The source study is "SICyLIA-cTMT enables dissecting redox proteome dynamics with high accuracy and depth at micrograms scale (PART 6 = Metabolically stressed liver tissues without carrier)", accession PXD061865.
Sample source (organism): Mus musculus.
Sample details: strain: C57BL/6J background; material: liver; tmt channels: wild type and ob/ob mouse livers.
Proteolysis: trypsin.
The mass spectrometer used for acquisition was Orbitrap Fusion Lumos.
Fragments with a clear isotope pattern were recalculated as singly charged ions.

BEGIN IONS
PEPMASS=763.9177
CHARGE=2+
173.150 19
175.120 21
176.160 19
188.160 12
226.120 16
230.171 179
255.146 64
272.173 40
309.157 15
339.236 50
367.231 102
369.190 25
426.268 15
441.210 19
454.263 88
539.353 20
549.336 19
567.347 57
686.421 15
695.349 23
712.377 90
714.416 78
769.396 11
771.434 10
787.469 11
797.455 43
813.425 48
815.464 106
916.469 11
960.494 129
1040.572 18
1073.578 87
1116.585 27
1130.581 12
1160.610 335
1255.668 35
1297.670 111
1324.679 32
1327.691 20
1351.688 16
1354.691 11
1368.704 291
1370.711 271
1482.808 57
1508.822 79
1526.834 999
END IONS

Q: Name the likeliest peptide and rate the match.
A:
* [+229.1629]-HSIFTPQTNPR (secure, 99%)

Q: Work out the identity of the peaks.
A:
175.120 y1+
230.171 intact tag
255.146 y2-NH3+
272.173 y2+
339.236 a1+
367.231 b1+
369.190 y3-NH3+
426.268 a2+
441.210 int PQTN
454.263 b2+
539.353 a3+
549.336 b3-H2O+
567.347 b3+
686.421 a4+
695.349 y6-NH3+
712.377 y6+
714.416 b4+
787.469 a5+
797.455 b5-H2O+
813.425 y7+
815.464 b5+
960.494 y8+
1040.572 b7+
1073.578 y9+
1160.610 y10+
1255.668 b9+
1526.834 precursor+

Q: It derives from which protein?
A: Plasminogen (Plg, P20918), residues 513 to 523.

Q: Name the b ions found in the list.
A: b1, b2, b3, b4, b5, b7 and b9.

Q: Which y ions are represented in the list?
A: y1, y2, y6, y7, y8, y9 and y10.

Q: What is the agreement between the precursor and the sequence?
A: Calculated m/z: 763.9175; error: +0.3 ppm.